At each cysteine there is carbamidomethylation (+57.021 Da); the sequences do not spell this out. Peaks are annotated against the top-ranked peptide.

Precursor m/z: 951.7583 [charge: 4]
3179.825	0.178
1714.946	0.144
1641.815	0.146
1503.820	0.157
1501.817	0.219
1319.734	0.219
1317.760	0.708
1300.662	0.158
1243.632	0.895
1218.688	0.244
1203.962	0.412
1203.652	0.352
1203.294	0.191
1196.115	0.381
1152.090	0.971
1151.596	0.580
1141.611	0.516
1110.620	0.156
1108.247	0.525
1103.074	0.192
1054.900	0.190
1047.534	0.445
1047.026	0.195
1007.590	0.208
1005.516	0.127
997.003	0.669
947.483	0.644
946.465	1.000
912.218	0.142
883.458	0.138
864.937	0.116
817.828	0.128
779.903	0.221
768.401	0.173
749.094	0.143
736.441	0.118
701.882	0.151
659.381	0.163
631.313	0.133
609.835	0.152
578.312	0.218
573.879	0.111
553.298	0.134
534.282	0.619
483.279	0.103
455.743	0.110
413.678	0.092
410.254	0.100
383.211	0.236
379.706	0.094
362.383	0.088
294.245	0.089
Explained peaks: 383.211 -> b3, 553.298 -> b9 2+, 631.313 -> y16 3+, 659.381 -> b11 2+, 946.465 -> y16 2+, 997.003 -> y17 2+, 1103.074 -> y19 2+, 1151.596 -> y20 2+, 1152.090 -> y20 2+ isotope, 1243.632 -> y22 2+, 1317.760 -> b11, 1501.817 -> b13
Putative peptide: VPWVCPRPLVLPSPLVTPGSNSQERYIQAEREK selected as M+1 [60%]; or anything else [40%]
Precursor neutral mass: 3803.004 Da (M+1 peak)

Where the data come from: Species of origin: Homo sapiens. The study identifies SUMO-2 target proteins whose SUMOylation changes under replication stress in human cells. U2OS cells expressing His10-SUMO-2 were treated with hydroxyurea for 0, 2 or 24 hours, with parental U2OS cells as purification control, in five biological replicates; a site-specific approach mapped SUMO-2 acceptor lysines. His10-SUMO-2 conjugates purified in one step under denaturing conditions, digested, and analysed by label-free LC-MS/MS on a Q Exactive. The sample: strain: U2OS; treatment: hydroxyurea; time: 24 h; extract: His10-SUMO-2 conjugate purification (denaturing). Peptides were generated by digestion with trypsin. Fragmentation type: HCD.